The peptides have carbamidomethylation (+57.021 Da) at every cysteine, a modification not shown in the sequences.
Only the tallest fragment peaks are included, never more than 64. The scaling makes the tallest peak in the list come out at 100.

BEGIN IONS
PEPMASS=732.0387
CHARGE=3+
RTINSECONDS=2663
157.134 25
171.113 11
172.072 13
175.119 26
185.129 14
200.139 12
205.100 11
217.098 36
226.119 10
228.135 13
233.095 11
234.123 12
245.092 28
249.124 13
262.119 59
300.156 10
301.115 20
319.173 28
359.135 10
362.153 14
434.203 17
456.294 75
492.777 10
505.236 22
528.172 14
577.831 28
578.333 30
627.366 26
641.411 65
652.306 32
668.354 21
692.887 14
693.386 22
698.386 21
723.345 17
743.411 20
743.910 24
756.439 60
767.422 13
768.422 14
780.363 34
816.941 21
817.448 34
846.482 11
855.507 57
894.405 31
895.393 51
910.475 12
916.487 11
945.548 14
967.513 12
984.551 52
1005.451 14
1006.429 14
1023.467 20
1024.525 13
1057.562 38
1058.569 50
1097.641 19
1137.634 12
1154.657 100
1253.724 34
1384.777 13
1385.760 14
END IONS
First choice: FNNGEFTMVGLEVDGKPLAR (confident, 99%)
Modifications: none | Formula: C97H152N26O30S | Monoisotopic mass: 2193.0888 Da | Precursor mass error: +2.5 ppm | Intensity explained: 61% | Order not shown by the fragments: F1-N2, N3-E5, G15-K16, P17-A19
Peak labels:
* 1154.657 = y11
* 456.294 = y4
* 641.411 = y6
* 756.439 = y7
* 262.119 = b2
* 855.507 = y8
* 984.551 = y9
* 817.448 = y15²⁺ isotope
* 1253.724 = y12
* 578.333 = y11²⁺ isotope
* 577.831 = y11²⁺
* 245.092 = b2-NH3
* 175.119 = y1
* 627.366 = y12²⁺
* 157.134 = int LA-CO
* 743.910 = y14²⁺ isotope
* 693.386 = y13²⁺ isotope
* 816.941 = y15²⁺
* 301.115 = int NGE
* 743.411 = y14²⁺
* 1097.641 = y10
* 692.887 = y13²⁺
* 185.129 = int LA
* 249.124 = int FT
* 172.072 = int NG
* 1384.777 = y13
* 1137.634 = y11-NH3
* 234.123 = a2
* 233.095 = int TM
* 205.100 = int TM-CO
* 171.113 = int GL
* 300.156 = int GLE
* 492.777 = y9²⁺
* 359.135 = b3-NH3

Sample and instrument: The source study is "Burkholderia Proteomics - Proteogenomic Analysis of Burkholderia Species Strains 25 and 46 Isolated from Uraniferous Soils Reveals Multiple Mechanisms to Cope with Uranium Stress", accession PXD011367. The biological material was derived from Burkholderia sp. H5.7(2011). Recorded for this sample: strain: SRS-46; genome: SAMN08567954; material: cells; treatment: untreated (no uranium); dose: 0 µM uranium; time: 1 day; medium: 4 M medium with 0.04% yeast extract. The digestion used trypsin. Acquisition instrument: Q Exactive.